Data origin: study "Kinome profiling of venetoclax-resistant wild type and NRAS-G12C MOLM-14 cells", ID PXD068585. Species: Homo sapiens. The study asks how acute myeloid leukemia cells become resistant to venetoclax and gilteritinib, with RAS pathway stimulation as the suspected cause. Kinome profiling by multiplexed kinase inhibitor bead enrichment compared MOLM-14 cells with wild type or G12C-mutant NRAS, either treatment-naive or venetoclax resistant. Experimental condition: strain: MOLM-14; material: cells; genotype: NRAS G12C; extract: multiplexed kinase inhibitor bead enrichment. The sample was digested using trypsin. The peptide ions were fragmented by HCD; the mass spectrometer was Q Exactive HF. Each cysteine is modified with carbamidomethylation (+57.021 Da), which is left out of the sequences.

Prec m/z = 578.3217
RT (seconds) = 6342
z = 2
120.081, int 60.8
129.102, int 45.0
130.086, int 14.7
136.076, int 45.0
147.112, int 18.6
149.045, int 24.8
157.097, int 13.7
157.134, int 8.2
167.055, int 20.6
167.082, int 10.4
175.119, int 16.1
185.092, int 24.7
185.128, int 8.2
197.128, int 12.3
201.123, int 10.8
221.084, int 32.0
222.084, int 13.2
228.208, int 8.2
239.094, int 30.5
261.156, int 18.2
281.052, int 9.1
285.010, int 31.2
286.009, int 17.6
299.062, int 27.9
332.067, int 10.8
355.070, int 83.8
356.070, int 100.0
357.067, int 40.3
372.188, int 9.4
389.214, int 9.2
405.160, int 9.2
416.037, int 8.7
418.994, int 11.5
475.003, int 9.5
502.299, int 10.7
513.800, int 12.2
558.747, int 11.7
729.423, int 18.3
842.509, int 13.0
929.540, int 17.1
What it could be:
* (+42.01)-SPSLNLLQNK | 90%
PTMs: acetylation on the N-terminus
Calculated mass: 1154.6295 Da
Precursor error: -0.6 ppm
Share of listed intensity explained: 21%
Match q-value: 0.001
Protein match: Receptor-interacting serine/threonine-protein kinase 2 (RIPK2, O43353)
Protein positions: 529-538
Protein's organism: Homo sapiens
Precursor neutral mass: 1154.629 Da
Order taken from the database: N5-L6
Identified fragments: y1-H2O at 129.102, y1-NH3 at 130.086, y1 at 147.112, y2 at 261.156, y3-NH3 at 372.188, y3 at 389.214, y4 at 502.299, y9++ at 513.800, y6 at 729.423, y7 at 842.509, y8 at 929.540